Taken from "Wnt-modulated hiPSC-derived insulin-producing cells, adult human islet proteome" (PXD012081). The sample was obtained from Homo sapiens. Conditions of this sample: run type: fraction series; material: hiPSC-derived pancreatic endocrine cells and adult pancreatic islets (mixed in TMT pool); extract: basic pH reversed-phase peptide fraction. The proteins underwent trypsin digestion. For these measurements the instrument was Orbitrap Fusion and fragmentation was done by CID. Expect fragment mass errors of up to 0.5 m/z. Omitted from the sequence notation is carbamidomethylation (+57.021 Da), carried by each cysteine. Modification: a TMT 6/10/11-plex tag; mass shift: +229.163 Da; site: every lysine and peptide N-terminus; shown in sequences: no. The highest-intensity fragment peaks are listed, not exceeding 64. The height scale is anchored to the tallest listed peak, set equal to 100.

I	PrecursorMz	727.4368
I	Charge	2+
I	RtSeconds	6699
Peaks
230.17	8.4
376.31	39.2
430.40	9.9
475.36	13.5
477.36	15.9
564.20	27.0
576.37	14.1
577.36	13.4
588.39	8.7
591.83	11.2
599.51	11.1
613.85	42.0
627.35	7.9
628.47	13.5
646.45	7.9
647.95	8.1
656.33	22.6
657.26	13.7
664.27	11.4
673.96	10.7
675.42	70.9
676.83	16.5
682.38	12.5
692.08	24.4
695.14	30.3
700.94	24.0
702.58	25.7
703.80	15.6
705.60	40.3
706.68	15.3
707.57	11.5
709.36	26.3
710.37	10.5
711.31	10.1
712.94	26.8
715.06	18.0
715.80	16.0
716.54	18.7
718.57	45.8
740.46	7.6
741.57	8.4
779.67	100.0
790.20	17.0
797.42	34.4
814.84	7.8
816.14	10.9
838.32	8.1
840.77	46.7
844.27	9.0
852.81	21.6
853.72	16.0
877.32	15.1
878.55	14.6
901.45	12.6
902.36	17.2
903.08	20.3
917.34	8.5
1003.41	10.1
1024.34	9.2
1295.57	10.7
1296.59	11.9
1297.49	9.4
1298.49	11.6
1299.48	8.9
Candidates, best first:
- SLFSN[Deamidated]VVTK 99%
Modified residues: deamidation on N5
Theoretical neutral mass: 1452.8594 Da
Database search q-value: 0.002
Protein match: Bifunctional purine biosynthesis protein ATIC (ATIC, P31939)
Precursor neutral mass: 1452.859 Da
Stretches of unproven order: S1-L2
Annotated peaks:
376.31	y1
477.36	y2
576.37	y3
675.42	y4
877.32	y6
1024.34	y7
430.40	b2
664.27	b4
779.67	b5
646.45	b4-H2O
718.57	precursor-H2O 2+